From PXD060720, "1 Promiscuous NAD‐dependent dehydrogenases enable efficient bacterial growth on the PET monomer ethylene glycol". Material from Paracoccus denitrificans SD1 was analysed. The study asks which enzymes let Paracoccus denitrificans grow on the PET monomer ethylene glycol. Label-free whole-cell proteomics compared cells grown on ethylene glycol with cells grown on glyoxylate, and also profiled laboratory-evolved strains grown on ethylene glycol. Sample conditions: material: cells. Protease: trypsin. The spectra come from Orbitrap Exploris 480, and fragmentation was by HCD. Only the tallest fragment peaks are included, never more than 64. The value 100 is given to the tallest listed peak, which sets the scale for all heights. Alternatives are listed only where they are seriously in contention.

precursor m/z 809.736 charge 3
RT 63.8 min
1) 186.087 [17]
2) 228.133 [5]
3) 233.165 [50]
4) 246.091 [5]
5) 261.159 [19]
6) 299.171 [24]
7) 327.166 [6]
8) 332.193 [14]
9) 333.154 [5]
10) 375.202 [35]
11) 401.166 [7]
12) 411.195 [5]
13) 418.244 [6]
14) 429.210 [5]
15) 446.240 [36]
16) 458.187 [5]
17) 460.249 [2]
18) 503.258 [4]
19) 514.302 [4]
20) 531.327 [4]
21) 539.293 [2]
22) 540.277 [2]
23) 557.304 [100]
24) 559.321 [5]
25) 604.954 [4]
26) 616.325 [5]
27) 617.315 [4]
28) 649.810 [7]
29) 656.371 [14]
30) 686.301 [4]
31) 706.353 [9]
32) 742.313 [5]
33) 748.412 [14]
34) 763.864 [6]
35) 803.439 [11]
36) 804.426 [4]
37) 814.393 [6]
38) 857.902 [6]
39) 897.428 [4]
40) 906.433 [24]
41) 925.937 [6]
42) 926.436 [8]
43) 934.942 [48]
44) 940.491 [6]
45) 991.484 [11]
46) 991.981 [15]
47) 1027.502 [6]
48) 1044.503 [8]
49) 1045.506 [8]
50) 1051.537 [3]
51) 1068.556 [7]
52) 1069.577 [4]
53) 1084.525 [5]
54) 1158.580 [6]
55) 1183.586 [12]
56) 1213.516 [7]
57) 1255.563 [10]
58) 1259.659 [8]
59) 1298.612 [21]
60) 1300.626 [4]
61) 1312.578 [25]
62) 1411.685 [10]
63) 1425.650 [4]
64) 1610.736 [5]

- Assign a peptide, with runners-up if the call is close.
  FINALGPSTDLN[+0.9840]DQHFVPQGQK (near certain, 99%)

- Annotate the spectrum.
  y5+ 557.304 | a2+ 233.165 | y17++ 934.942 | b4+ 446.240 | b3+ 375.202 | internal INA 299.171 | y16++ 906.433 | y11+ 1298.612 | b2+ 261.159 | internal NA 186.087 | y18++ iso1 991.981 | y3+ 332.193 | y6+ 656.371 | y10+ 1183.586 | y18++ 991.484 | y7+ 803.439 | y12+ 1411.685 | y12++ 706.353 | y17-NH3++ 926.436 | y11++ 649.810 | y9+ 1068.556 | internal PSTD 401.166 | a4+ 418.244 | y17-H2O++ 925.937 | y15++ 857.902 | y14++ 814.393 | y8+ 940.491 | y13++ 763.864 | internal PQGQ 411.195 | internal IN 228.133 | y14-NH3+ 1610.736 | b4-NH3+ 429.210 | b5+ 559.321 | y16-H2O++ 897.428 | a5+ 531.327 | y9-NH3+ 1051.537 | y4+ 460.249 | y5-NH3+ 540.277